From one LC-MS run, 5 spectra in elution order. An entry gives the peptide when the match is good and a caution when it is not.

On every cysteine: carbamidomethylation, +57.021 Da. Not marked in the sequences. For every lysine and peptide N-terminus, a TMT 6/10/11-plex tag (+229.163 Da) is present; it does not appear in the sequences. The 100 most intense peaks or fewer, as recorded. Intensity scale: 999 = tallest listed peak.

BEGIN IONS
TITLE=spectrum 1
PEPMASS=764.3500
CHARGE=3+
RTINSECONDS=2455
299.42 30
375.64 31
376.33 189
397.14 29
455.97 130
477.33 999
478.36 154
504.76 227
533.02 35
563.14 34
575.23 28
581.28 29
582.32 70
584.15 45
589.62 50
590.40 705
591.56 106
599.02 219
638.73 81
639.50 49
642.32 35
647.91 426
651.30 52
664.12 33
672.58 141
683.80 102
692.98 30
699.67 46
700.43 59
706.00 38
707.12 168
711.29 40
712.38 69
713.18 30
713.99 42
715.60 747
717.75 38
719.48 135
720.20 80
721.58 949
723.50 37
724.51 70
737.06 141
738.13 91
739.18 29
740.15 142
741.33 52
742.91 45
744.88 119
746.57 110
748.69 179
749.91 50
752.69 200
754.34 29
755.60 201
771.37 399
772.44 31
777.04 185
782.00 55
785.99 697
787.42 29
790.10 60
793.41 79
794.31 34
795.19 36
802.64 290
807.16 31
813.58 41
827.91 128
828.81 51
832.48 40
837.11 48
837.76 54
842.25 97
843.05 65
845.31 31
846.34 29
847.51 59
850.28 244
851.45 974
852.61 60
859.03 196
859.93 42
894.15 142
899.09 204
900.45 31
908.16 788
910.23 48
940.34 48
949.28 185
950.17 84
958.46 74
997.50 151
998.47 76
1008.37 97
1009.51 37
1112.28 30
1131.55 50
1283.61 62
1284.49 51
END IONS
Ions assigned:
- 477.33: y2
- 851.45: b13++
- 721.58: y4 or b11++
- 908.16: b14++
- 590.40: y3
- 785.99: b12++
- 647.91: b10++
- 802.64: b13-H3PO4++
- 850.28: y5
- 504.76: b7++
- 599.02: b10-H3PO4++
- 899.09: b14-H2O++
- 859.03: b14-H3PO4++
- 376.33: y1
- 777.04: b12-H2O++
- 478.36: y2 isotope
- 997.50: y6
- 672.58: b11-H3PO4++
- 737.06: b12-H3PO4++
- 719.48: y11-H2O++
- 455.97: b7-H3PO4++
- 591.56: y3 isotope
- 1008.37: b7
- 842.25: b13-H2O++
- 638.73: b10-H2O++
- 998.47: y6 isotope
- 958.46: b15++
- 582.32: b3
- 1283.61: y9
- 651.30: b4-H3PO4
- 1284.49: y9 isotope
- 832.48: y5-H2O
- 1009.51: b7 isotope
- 642.32: y9++
Top candidate: SQHS[Phospho]SGN[Deamidated]GNDFEMITK (90%)
Theoretical neutral mass: 2290.0343 Da
Precursor error: -2.7 ppm
Backbone bonds with an ion: 8 of 15
Species: Homo sapiens
Order not shown by the fragments: S1-H3, S4-N7, G8-D10

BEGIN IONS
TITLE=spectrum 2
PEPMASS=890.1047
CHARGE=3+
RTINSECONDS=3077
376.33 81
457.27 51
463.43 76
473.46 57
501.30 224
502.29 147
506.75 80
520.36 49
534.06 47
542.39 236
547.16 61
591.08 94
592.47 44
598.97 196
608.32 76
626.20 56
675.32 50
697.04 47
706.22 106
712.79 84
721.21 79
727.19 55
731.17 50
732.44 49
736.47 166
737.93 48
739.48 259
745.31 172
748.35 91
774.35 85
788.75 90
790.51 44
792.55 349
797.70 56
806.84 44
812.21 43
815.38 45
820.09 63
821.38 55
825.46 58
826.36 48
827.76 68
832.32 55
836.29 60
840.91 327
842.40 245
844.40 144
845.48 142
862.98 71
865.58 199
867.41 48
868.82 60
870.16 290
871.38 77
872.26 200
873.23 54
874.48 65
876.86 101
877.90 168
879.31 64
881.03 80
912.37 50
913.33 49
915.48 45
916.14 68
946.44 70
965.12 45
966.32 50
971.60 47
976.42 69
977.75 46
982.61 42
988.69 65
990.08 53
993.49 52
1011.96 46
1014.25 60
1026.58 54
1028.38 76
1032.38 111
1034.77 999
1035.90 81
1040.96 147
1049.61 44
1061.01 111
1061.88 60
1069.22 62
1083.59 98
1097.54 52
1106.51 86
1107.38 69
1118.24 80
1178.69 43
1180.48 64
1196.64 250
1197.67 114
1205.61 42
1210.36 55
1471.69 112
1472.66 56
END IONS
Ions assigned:
- 792.55: y13++
- 1196.64: b11
- 542.39: b10++
- 598.97: b11++
- 736.47: y12++
- 844.40: b7
- 1197.67: b11 isotope
- 1471.69: y12
- 876.86: b17++
- 1083.59: b10
- 748.35: y5
- 1106.51: y9-H3PO4
- 376.33: y1
- 463.43: y2
- 1107.38: y9-H3PO4 isotope
- 1472.66: y12 isotope
- 1097.54: b22-H3PO4++
- 520.36: y3
- 915.48: y6
Top candidate: AASSPSNPAALPVASDSS[Phospho]PMGSK as its M+1 isotope (90%)
Theoretical neutral mass: 2666.3028 Da
Backbone bonds with an ion: 8 of 22
Species: Homo sapiens
Order not shown by the fragments: A1-N7, P8-A10, P12-S17, P19-M20

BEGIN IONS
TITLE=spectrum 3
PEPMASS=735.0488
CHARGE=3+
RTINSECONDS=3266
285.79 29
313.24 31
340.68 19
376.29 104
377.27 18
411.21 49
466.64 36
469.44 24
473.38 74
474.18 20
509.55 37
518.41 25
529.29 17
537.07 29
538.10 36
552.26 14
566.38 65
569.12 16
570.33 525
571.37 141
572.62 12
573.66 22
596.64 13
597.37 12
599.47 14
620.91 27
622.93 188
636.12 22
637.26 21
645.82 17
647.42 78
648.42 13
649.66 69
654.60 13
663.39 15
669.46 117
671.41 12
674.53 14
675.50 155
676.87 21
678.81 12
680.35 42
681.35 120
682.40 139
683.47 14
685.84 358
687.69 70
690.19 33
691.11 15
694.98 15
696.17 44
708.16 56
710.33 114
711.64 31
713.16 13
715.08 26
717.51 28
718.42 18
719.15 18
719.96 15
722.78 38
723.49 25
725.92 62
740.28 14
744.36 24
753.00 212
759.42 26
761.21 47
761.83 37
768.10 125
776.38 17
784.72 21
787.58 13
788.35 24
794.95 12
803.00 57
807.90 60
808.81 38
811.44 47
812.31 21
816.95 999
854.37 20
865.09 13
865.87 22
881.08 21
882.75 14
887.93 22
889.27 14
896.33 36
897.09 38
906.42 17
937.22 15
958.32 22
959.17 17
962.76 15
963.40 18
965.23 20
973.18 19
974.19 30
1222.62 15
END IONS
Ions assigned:
- 816.95: b11++
- 570.33: y3
- 753.00: b10++
- 622.93: b8++
- 571.37: y3 isotope
- 768.10: b11-H3PO4++
- 681.35: y4-NH3
- 376.29: y1
- 647.42: b9-H3PO4++
- 473.38: y2
- 566.38: b7++
- 411.21: b1
- 474.18: y2 isotope
- 377.27: y1 isotope
Top candidate: T[Phospho]PENHENLFLQPPK as its M+1 isotope (99%)
Theoretical neutral mass: 2201.1288 Da
Backbone bonds with an ion: 7 of 13
Species: Homo sapiens
Order not shown by the fragments: P2-N7, F9-L10

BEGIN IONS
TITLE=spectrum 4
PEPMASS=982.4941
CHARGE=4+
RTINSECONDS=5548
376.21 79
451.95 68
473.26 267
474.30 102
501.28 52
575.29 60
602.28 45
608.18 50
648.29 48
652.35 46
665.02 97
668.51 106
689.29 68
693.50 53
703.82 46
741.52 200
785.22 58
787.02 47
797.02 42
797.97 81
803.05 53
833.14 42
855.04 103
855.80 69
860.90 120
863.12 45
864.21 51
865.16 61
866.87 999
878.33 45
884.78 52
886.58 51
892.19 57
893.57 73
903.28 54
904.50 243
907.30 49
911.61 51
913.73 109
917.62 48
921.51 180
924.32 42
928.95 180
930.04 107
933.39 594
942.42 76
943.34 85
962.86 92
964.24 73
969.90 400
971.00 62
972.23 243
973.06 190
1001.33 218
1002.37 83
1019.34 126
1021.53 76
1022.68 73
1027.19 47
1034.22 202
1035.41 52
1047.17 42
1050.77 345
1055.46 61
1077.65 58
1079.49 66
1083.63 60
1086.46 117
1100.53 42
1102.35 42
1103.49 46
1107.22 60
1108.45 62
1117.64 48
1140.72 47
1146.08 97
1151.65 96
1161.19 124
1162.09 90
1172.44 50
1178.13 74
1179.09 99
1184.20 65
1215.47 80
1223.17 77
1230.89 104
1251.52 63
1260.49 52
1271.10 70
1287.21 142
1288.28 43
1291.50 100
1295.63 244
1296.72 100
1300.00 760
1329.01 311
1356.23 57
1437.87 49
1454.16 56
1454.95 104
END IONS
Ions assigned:
- 866.87: y24+++
- 1300.00: y24++
- 933.39: b17-H2O++
- 969.90: y27+++
- 1050.77: y18++
- 473.26: y2-NH3
- 1295.63: y10-H2O
- 904.50: y25+++
- 1001.33: b7-H2O
- 741.52: y12++
- 928.95: y15++
- 921.51: b7-H3PO4
- 1019.34: b7
- 1086.46: y19++
- 474.30: y2-NH3 isotope
- 1296.72: y10-H2O isotope
- 1179.09: y21++
- 943.34: b18-H3PO4++
- 1002.37: b7-H2O isotope
- 797.97: y13++
- 1215.47: b9
- 376.21: y1
- 893.57: b17-H3PO4++
- 865.16: b16-H3PO4++
- 1356.23: y25++
Top candidate: SHGLES[Phospho]VPVLPGSGEAGVSFDLPAQADTLHSANK as its M+1 isotope (50%) / S[Phospho]HGLESVPVLPGSGEAGVSFDLPAQADTLHSANK as its M+1 isotope (45%)
The site of the modification is ambiguous.

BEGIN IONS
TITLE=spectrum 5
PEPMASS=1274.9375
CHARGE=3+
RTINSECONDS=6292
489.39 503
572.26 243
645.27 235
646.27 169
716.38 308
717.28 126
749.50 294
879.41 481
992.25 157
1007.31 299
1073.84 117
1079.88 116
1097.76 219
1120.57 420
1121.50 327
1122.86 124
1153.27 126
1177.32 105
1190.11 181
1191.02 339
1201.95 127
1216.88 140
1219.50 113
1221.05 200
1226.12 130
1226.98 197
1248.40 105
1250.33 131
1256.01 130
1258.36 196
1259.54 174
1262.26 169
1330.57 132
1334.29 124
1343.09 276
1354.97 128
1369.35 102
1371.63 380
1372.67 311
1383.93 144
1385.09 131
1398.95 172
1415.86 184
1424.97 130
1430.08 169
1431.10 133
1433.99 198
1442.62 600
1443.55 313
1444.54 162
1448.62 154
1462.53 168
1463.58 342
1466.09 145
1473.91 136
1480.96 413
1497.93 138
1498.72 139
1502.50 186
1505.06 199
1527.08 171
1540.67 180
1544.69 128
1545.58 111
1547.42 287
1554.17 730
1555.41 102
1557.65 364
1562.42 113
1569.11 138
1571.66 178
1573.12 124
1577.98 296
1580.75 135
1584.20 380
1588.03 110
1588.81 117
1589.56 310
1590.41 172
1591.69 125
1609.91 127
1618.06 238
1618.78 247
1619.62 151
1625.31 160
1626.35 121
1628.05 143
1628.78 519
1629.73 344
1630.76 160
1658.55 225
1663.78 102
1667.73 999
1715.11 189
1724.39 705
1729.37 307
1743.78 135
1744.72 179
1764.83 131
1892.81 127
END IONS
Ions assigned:
- 1667.73: b29++
- 1554.17: b26++
- 1724.39: b30++
- 1442.62: b12
- 1628.78: b13
- 489.39: y2
- 879.41: y6
- 1120.57: y8
- 1480.96: y12
- 1371.63: b11
- 1629.73: b13 isotope
- 1463.58: b25-H2O++
- 1191.02: y19++
- 1121.50: y8 isotope
- 1443.55: b12 isotope
- 1372.67: b11 isotope
- 1589.56: b27++
- 716.38: y5
- 1343.09: b23-H2O++
- 1618.78: b29-H3PO4++
- 572.26: b4
- 1618.06: b28++
- 645.27: y4
- 1505.06: b26-H3PO4++
- 1226.98: y20++
- 1540.67: b27-H3PO4++
- 1744.72: b14 isotope
- 1462.53: y24++
- 1580.75: b27-H2O++
- 1743.78: b14
- 717.28: y5 isotope
- 1122.86: b19-H3PO4++
Top candidate: LGATPETDEDLAWDS[Phospho]DN[Deamidated]DSSSSVLQYAGVLK (90%)
Theoretical neutral mass: 3821.7814 Da
Precursor error: +2.4 ppm
Backbone bonds with an ion: 14 of 30
Species: Homo sapiens
Order not shown by the fragments: L1-T4, P5-T7, D8-L11, S15-S19, S20-V23, L24-Q25

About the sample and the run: The sample comes from Homo sapiens. Conditions of this sample: strain: HEK293T; material: cells; extract: phosphopeptide enrichment (Fe-NTA); fraction: 6. Peptides were produced with trypsin as the protease. Instrument: Orbitrap Fusion Lumos (fragmentation by CID). Fragments were measured at unit resolution, so match them within 0.5 m/z.